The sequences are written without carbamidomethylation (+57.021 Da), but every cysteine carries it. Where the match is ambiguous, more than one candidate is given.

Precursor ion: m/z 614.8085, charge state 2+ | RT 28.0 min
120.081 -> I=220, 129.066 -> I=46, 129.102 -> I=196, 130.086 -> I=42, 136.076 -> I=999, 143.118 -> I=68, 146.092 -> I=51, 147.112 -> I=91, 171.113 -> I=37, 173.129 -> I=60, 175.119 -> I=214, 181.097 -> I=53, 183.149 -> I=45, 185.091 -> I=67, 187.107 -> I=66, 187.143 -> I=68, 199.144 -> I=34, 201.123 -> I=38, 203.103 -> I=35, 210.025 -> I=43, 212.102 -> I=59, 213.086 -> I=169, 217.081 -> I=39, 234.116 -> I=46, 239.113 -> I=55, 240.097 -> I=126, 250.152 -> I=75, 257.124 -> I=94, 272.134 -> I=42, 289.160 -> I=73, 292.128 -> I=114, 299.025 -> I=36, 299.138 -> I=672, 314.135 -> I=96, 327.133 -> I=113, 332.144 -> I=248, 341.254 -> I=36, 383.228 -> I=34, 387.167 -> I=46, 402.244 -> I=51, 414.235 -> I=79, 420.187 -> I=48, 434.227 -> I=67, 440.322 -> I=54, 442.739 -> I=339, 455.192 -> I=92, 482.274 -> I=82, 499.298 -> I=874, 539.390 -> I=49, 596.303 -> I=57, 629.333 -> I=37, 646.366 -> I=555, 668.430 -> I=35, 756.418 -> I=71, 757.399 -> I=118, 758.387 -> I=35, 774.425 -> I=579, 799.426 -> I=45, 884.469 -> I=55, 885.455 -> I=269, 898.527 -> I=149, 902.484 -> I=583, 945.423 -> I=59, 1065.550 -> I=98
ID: YYQQFPINR [0.99]
Modified residues: none
Elemental formula: C58H81N15O15
Theoretical neutral mass: 1227.6037 Da
Mass error: -1.0 ppm
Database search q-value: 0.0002
Measured neutral mass: 1227.602 Da
Peak annotations: 120.081 Imm-F, 136.076 Imm-Y, 175.119 y1, 250.152 y4++, 257.124 QQ internal, 272.134 y2-NH3, 289.160 y2, 292.128 YQ internal, 299.138 a2, 327.133 b2, 402.244 y3, 420.187 YQQ internal, 455.192 b3, 482.274 y4-NH3, 499.298 y4, 629.333 y5-NH3, 646.366 y5, 757.399 y6-NH3, 774.425 y6, 885.455 y7-NH3, 902.484 y7, 1065.550 y8

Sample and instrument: For digestion, trypsin was used. Fragmentation was carried out by HCD.